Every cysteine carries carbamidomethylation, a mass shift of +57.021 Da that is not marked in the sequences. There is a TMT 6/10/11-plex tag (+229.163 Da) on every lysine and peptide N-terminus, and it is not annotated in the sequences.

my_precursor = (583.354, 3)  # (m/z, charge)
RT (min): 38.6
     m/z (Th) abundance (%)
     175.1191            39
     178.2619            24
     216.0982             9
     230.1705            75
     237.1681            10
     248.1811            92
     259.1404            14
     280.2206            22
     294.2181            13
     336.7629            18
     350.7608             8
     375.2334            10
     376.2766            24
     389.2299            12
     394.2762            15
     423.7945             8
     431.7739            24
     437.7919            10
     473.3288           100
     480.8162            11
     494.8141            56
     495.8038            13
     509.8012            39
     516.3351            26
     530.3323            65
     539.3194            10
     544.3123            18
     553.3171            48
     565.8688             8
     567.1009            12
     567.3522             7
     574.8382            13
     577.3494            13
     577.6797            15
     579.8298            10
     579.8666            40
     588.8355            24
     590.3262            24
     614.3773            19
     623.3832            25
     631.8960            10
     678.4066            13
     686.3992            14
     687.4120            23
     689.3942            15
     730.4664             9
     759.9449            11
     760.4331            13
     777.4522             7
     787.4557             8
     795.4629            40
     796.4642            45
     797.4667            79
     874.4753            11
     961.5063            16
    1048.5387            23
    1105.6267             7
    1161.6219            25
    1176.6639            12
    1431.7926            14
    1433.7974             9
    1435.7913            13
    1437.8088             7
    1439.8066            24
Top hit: KLSSNAVSQVTR
Posterior probability: 0.99
Modified residues: only the fixed ones; Formula: C69[13C]8H136N20[15N]2O23; Calculated monoisotopic mass: 1747.0358 Da; Measured neutral mass: 1747.040 Da
Fragment ions: 175.1191 y1 | 230.1705 tag ion | 259.1404 y2-17 | 294.2181 b1^2 | 350.7608 b2^2 | 375.2334 y3 | 394.2762 b3^2 | 437.7919 b4^2 | 494.8141 b5^2 | 530.3323 b6^2 | 577.3494 parent-18^3 | 577.6797 parent-17^3 | 579.8666 b7^2 | 590.3262 y5 | 614.3773 b8-18^2 | 623.3832 b8^2 | 678.4066 b9-18^2 | 687.4120 b9^2 | 689.3942 y6 | 760.4331 y7 | 874.4753 y8 | 961.5063 y9 | 1048.5387 y10 | 1161.6219 y11

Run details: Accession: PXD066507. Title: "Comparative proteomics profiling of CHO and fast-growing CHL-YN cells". This one is from Cricetulus griseus. The sample: tmt channels: CHO-K1-IgG cells, CHL-YN-IgG cells, lung tissue (triplicates); fraction: 24. The proteins were cleaved with trypsin. Acquisition details: instrument Orbitrap Fusion Lumos, fragmentation HCD.